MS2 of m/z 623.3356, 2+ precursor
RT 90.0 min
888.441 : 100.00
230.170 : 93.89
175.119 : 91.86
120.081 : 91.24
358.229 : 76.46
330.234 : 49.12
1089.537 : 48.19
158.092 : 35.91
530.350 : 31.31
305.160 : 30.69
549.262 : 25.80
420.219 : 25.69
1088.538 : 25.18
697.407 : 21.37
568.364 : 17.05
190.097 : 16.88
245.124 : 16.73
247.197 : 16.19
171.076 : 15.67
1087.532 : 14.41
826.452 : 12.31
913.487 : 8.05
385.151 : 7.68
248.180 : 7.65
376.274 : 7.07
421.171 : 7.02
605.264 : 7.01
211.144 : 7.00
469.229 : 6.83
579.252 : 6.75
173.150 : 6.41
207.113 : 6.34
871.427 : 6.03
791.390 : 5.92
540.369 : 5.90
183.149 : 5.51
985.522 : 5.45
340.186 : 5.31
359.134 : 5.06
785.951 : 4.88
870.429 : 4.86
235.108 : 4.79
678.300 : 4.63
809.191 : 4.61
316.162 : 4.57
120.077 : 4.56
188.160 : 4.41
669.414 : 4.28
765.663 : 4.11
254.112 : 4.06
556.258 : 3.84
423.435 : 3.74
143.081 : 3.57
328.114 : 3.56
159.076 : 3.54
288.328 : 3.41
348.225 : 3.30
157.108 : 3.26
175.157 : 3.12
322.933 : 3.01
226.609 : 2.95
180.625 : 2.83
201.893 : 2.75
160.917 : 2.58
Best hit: (+229.16)-QPLEESASR
Probability correct: 99%
Lower-ranked matches: none close
Molecular formula: C49[13C]4H89N14[15N]O19; Calculated mass: 1244.6564 Da; Error: +0.2 ppm; Explained intensity: 60%; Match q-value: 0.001; Organism: Homo sapiens; Precursor neutral mass: 1244.657 Da
Peak labels:
157.11: y1-18
158.09: y1-17
159.08: int SA
175.12: y1
183.15: int PL-28
211.14: int PL
230.17: intact tag
245.12: y2-17
316.16: y3-17
330.23: a1
340.19: int PLE
358.23: b1
420.22: y4
469.23: int PLEE
540.37: a3
549.26: y5
556.26: int PLEES
568.36: b3
669.41: a4
678.30: y6
697.41: b4
791.39: y7
826.45: b5
870.43: y8-18
888.44: y8
913.49: b6

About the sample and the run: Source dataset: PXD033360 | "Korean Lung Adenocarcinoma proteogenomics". The sample under study is from Homo sapiens. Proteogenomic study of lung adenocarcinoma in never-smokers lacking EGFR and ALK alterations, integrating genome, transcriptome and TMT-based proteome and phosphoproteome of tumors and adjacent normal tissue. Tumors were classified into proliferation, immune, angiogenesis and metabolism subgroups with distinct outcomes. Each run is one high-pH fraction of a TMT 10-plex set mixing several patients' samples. Experimental condition: material: lung tissue; clinical group: never-smoker lung adenocarcinoma without EGFR or ALK alteration; extract: tryptic peptides, high-pH reversed-phase fraction, global proteome; fraction: 15. Enzyme used for proteolysis: trypsin. For these measurements the instrument was Q Exactive and fragmentation was done by HCD.